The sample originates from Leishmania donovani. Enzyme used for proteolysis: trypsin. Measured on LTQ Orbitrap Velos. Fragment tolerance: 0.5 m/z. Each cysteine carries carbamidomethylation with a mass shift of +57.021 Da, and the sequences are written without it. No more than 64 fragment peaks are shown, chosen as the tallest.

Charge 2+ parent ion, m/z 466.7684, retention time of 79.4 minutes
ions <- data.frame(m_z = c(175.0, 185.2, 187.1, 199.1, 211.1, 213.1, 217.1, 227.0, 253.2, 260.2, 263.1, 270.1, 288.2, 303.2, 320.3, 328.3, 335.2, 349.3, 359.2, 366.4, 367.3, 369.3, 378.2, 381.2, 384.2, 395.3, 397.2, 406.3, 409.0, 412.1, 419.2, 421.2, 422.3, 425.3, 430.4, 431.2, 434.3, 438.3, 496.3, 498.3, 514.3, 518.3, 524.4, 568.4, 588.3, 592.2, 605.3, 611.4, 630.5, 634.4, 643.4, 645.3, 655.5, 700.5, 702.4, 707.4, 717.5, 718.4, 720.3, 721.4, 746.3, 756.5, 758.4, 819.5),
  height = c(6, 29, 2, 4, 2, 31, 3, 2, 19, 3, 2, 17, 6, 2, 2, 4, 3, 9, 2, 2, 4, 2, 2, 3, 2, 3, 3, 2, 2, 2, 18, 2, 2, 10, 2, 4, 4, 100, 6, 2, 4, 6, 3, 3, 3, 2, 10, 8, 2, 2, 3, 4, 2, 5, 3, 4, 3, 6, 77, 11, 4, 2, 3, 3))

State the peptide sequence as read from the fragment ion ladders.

Neutral precursor mass: 931.522 Da, from m/z 466.7684 at charge 2+.

Beginning at water plus a proton (19.018), read the y ions from the C-terminus:
y1 175.0: +156.0 = R
y2 288.2: +113.2 = L/I
y3 419.2: +131.0 = M
y4 518.3: +99.1 = V
y5 605.3: +87.0 = S
y6 720.3: +115.0 = D
From the final y ion to the whole peptide (MH+): 212.2 = a gap that could be D + P, or L/I + V

The b ladder begins at 1.007 (a proton) and is read from the N-terminus:
b2 213.1: +212.1 = a gap that could be D + P, or L/I + V
b3 328.3: +115.2 = D
b ion 514.3: +186.0 = a gap that could be W, or A + D, or E + G, or S + V
b ion 645.3: +131.0 = M
b ion 758.4: +113.1 = L/I
The whole peptide (MH+ - H2O) lies 156.1 above the last b ion, matching R

What the steps support is <212.1>DSVMLR; they leave the rest open. Leu and Ile weigh the same, so both are written L.

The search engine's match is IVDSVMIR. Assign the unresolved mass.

IV weighs 212.152, for the gap of 212.1.
Whole peptide: calculated 931.516 Da, measured 931.522.

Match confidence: secure
What each peak is:
mz,ion
175.0,y1
288.2,y2
419.2,y3
518.3,y4
605.3,y5
720.3,y6
213.1,b2
328.3,b3
514.3,b5
645.3,b6
758.4,b7
270.1,y2-H2O
588.3,y5-NH3
702.4,y6-H2O
397.2,b4-H2O
496.3,b5-H2O
185.2,a2
721.4,y6 M+1